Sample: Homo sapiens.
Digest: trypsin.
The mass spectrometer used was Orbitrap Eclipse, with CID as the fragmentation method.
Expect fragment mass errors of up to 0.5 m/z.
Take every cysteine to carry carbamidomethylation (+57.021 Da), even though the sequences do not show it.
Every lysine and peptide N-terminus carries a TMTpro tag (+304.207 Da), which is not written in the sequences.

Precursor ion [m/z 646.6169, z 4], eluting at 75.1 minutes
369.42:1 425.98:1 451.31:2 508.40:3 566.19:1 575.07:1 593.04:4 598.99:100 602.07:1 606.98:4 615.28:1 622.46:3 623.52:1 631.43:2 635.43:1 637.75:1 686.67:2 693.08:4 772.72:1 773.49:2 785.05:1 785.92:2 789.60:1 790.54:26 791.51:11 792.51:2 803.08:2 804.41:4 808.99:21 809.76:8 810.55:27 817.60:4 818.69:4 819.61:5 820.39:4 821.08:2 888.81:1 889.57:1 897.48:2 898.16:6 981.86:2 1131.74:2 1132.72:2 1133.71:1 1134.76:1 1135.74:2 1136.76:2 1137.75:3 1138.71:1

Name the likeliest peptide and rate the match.
1. KLW(kyn)GDRYFDPANGK, probability 85%
2. something else, probability 15%

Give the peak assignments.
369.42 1 n/a
425.98 1 n/a
451.31 2 n/a
508.40 3 y2
566.19 1 n/a
575.07 1 n/a
593.04 4 n/a
598.99 100 b9+++
602.07 1 n/a
606.98 4 b5++
615.28 1 n/a
622.46 3 y3
623.52 1 y3 M+1
631.43 2 n/a
635.43 1 n/a
637.75 1 n/a
686.67 2 n/a
693.08 4 n/a
772.72 1 n/a
773.49 2 n/a
785.05 1 n/a
785.92 2 n/a
789.60 1 n/a
790.54 26 y5
791.51 11 y5 M+1
792.51 2 n/a
803.08 2 n/a
804.41 4 n/a
808.99 21 n/a
809.76 8 n/a
810.55 27 n/a
817.60 4 n/a
818.69 4 n/a
819.61 5 n/a
820.39 4 n/a
821.08 2 n/a
888.81 1 n/a
889.57 1 n/a
897.48 2 n/a
898.16 6 n/a
981.86 2 n/a
1131.74 2 n/a
1132.72 2 n/a
1133.71 1 n/a
1134.76 1 n/a
1135.74 2 n/a
1136.76 2 n/a
1137.75 3 n/a
1138.71 1 n/a

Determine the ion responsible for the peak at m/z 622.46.
The peak at m/z 622.46 is y3: the last 3 residues (NGK), charge 1+.